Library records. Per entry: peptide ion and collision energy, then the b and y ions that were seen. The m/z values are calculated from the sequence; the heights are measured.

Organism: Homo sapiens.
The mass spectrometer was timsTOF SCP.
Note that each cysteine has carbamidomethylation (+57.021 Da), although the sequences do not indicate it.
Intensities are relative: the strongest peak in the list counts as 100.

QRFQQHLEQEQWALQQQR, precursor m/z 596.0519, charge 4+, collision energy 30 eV
[285.167, 39] "b2"
[303.178, 36] "y2"
[413.209, 43] "b6^2"
[431.236, 76] "y3"
[432.235, 28] "b3"
[465.251, 49] "y7^2"
[469.751, 25] "b7^2"
[534.273, 100] "b8^2"
[559.295, 29] "y4"
[560.294, 49] "b4"
[598.302, 51] "b9^2"
[662.823, 51] "b10^2"
[672.379, 48] "y5"
[688.353, 26] "b5"
[726.853, 11] "b11^2"
[743.416, 29] "y6"
[819.892, 24] "b12^2"
[825.411, 37] "b6"
[855.411, 53] "b13^2"
[929.495, 7] "y7"
[938.495, 13] "b7"
[1057.554, 16] "y8"

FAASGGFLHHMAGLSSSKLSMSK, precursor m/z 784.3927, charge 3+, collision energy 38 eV
[219.113, 45] "b2"
[234.145, 22] "y2"
[290.150, 55] "b3"
[365.185, 66] "y3"
[377.182, 21] "b4"
[452.217, 29] "y4"
[477.750, 59] "y9^2"
[513.251, 95] "b10^2"
[562.803, 65] "y11^2"
[565.301, 38] "y5"
[598.321, 28] "y12^2"
[614.290, 52] "b12^2"
[638.293, 18] "b7"
[642.801, 32] "b13^2"
[663.841, 100] "y13^2"
[693.396, 32] "y6"
[699.343, 68] "b14^2"
[732.371, 37] "y14^2"
[780.428, 45] "y7"
[800.900, 60] "y15^2"
[857.442, 88] "y16^2"
[867.460, 19] "y8"
[888.436, 14] "b9"
[930.977, 47] "y17^2"
[954.492, 23] "y9"
[959.487, 25] "y18^2"
[987.998, 24] "y19^2"
[993.996, 21] "b20^2"
[1031.514, 29] "y20^2"
[1059.517, 32] "b21^2"
[1067.033, 48] "y21^2"
[1067.577, 16] "y10"
[1102.551, 67] "y22^2"
[1124.598, 23] "y11"
[1326.676, 21] "y13"
[1463.734, 19] "y14"

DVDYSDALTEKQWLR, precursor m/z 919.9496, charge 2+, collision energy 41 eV
[330.130, 100] "b3"
[474.282, 82] "y3"
[493.193, 41] "b4"
[580.225, 39] "b5"
[602.341, 45] "y4"
[695.252, 31] "b6"
[730.436, 37] "y5"
[766.289, 33] "b7"
[859.478, 54] "y6"
[879.373, 46] "b8"
[960.526, 28] "y7"
[1073.610, 19] "y8"

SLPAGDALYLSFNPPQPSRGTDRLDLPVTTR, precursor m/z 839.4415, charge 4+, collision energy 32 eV
[201.123, 41] "b2"
[298.176, 70] "b3"
[369.213, 66] "b4"
[426.235, 58] "b5"
[535.819, 45] "y9^2"
[573.336, 18] "y5"
[686.420, 34] "y6"
[725.383, 33] "b8"
[801.446, 45] "y7"
[842.460, 100] "y15^2"
[888.446, 40] "b9"

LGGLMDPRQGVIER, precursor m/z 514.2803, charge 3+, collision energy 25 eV
[341.218, 37] "b4"
[417.246, 27] "y3"
[477.778, 100] "y8^2"
[516.314, 26] "y4"
[573.336, 22] "y5"
[587.286, 24] "b6"
[600.811, 26] "y10^2"
[685.864, 30] "y12^2"
[701.394, 20] "y6"
[714.375, 86] "y13^2"